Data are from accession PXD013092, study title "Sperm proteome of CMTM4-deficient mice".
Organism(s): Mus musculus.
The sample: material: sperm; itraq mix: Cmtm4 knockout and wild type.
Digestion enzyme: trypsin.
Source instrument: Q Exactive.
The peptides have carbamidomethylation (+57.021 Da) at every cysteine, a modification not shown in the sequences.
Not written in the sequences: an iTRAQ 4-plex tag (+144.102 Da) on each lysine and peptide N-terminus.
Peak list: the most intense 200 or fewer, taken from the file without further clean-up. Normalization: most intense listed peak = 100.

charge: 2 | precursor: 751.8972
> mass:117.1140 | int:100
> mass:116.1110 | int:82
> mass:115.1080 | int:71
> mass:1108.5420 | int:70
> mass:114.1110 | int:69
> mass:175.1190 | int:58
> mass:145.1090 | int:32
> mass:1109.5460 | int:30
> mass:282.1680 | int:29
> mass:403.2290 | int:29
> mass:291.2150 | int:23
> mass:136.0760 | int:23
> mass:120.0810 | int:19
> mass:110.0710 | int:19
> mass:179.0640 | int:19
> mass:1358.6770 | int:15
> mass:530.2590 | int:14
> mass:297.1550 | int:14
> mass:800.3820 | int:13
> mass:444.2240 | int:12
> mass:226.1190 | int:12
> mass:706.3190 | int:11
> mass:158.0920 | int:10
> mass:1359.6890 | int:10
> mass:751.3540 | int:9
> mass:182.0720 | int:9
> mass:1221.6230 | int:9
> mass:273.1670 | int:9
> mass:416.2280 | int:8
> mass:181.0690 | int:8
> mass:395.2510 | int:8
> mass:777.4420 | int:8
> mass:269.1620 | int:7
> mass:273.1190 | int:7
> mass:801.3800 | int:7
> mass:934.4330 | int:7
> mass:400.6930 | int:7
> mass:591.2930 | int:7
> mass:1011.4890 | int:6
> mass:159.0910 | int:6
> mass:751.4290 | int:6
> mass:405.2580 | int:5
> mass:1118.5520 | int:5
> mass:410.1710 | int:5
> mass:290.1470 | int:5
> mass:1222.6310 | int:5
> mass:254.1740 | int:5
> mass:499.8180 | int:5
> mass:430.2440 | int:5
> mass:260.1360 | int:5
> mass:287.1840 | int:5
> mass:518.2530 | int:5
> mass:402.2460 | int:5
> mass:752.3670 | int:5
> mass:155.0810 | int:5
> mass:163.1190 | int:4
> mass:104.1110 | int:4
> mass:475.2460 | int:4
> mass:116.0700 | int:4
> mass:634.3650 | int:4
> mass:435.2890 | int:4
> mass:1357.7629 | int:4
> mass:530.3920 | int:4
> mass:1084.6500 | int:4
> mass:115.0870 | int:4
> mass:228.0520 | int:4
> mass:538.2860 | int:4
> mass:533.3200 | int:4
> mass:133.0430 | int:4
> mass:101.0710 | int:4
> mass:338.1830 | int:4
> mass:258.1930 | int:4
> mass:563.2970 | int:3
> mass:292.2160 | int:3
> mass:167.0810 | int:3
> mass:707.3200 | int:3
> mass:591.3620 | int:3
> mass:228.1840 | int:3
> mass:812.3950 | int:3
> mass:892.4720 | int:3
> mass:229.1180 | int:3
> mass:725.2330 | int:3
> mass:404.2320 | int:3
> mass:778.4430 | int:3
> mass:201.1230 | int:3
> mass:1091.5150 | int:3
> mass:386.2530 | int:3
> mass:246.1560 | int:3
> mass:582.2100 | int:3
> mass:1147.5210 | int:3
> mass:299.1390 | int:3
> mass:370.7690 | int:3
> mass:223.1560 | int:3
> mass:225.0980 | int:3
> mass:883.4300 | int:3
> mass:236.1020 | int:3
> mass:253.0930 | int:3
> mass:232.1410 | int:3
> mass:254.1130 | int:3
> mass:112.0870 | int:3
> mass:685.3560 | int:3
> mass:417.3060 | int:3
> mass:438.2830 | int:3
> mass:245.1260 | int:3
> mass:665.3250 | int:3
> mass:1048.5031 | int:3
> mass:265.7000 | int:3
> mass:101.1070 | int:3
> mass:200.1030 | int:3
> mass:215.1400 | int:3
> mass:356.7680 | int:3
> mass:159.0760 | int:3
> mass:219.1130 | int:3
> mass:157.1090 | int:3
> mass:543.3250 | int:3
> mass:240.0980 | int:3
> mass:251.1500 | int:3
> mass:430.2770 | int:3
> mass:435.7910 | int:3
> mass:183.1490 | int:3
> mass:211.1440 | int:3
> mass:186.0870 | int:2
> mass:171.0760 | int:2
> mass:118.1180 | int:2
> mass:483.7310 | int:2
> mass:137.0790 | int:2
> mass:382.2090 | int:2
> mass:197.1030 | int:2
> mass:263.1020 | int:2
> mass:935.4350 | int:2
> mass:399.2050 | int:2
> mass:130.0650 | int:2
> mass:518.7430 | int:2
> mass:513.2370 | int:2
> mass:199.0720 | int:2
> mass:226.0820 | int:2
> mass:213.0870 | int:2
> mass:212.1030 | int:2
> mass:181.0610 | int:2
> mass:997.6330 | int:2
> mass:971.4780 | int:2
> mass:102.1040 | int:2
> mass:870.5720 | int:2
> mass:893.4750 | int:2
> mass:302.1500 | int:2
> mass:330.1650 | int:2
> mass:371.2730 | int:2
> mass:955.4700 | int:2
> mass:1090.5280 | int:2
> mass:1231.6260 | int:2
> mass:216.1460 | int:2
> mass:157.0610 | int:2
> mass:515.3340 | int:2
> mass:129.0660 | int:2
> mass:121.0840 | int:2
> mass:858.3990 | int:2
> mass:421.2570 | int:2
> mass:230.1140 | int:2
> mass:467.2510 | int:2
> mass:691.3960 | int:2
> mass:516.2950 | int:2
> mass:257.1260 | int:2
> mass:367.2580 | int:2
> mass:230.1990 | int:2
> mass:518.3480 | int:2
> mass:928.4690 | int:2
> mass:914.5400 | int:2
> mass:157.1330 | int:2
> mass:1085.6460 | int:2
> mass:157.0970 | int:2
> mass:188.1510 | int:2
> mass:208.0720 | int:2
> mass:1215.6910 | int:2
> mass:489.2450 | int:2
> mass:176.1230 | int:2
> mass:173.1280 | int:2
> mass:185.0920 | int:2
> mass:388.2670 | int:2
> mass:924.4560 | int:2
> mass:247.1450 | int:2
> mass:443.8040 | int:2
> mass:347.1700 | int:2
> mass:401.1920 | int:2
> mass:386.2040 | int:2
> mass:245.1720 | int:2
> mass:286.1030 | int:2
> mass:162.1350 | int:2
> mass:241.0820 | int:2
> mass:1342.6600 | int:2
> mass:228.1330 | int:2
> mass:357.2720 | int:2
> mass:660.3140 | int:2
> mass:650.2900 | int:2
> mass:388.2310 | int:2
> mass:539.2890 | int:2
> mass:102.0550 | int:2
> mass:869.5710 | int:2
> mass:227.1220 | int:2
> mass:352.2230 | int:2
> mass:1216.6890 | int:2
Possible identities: {"HIPGAAFFDIDR": "99%"}
Modified residues: only the fixed ones
Elemental formula: C67[13C]3H103N18[15N]O18
Theoretical neutral mass: 1501.7799 Da
Precursor error: -0.1 ppm
Matched intensity: 56%
Backbone bonds with an ion: 10 of 11
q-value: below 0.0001
Observed mass: 1501.780 Da
Assignments: 117.1140 is tag reporter; 116.1110 is tag reporter; 115.1080 is tag reporter; 1108.5420 is y10; 114.1110 is tag reporter; 175.1190 is y1; 145.1090 is cleaved tag; 1109.5460 is y10 iso1; 282.1680 is b1; 403.2290 is y3; 120.0810 is Imm-F; 110.0710 is Imm-H; 297.1550 is int PGAA; 444.2240 is int PGAAF; 226.1190 is int PGA; 158.0920 is y1-NH3; 1221.6230 is y11; 395.2510 is b2; 273.1190 is y2-NH3; 591.2930 is int PGAAFF; 1011.4890 is y9; 410.1710 is int FFD; 290.1470 is y2; 1222.6310 is y11 iso1; 254.1740 is a1; 518.2530 is y4; 812.3950 is y6; 404.2320 is y3 iso1; 1091.5150 is y10-NH3; 883.4300 is y7; 112.0870 is Imm-R-NH3; 665.3250 is y5; 200.1030 is int GAA; 157.1090 is y1-H2O; 118.1180 is tag reporter iso1; 1090.5280 is y10-H2O; 121.0840 is Imm-F iso1; 691.3960 is b6; 367.2580 is a2; 176.1230 is y1 iso1; 347.1700 is int GAAF; 386.2040 is y3-NH3; 227.1220 is int PGA iso1